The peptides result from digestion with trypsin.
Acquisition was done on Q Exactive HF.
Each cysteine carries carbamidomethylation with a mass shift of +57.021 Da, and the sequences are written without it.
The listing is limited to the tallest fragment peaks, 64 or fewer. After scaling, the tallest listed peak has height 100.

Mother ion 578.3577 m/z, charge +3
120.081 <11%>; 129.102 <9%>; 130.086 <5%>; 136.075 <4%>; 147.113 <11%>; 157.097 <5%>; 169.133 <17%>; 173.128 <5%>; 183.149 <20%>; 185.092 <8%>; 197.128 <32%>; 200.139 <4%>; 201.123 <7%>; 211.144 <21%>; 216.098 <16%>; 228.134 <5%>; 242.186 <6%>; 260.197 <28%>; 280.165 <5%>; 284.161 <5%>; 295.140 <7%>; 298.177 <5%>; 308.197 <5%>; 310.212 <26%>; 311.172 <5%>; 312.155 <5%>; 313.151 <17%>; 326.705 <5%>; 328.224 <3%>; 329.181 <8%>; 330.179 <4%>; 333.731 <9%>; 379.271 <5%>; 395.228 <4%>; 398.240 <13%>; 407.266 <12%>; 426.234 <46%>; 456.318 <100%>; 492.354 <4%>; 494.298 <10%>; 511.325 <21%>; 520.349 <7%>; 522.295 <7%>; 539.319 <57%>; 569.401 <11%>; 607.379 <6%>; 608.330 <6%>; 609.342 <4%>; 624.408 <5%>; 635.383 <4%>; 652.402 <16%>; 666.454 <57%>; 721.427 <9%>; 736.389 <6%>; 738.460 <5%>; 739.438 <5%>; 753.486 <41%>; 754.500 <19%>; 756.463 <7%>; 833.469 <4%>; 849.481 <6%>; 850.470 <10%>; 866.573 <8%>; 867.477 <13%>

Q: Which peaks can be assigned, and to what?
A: y1-H2O (129.102), y1-NH3 (130.086), y1 (147.113), internal SP-CO (157.097), internal PV-CO (169.133), internal LS-CO (173.128), a2 (183.149), internal SP (185.092), internal PV (197.128), internal NI-CO (200.139), internal LS (201.123), b2 (211.144), internal TN (216.098), internal NI (228.134), y2-H2O (242.186), y2 (260.197), internal ISP-H2O (280.165), internal PTN-H2O (295.140), internal ISP (298.177), internal PLP (308.197), internal LPV (310.212), internal TNI-H2O (311.172), internal PTN (313.151), internal TNI (329.181), y6++ (333.731), internal SPLP (395.228), a4 (398.240), internal PLPV (407.266), b4 (426.234), y4 (456.318), a5 (511.325), internal PLPVL (520.349), b5-NH3 (522.295), b5 (539.319), y5 (569.401), a6 (624.408), b6 (652.402), y6 (666.454), b7-H2O (721.427), b7 (739.438), y7 (753.486), b8-H2O (849.481), b8-NH3 (850.470), y8 (866.573)

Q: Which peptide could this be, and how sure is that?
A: LPTNILSQISPLPVLK
Estimated confidence: 99%

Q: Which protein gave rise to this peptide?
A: Lipoxygenase (VLXC, A0A0R0IYE6), residues 325 to 340.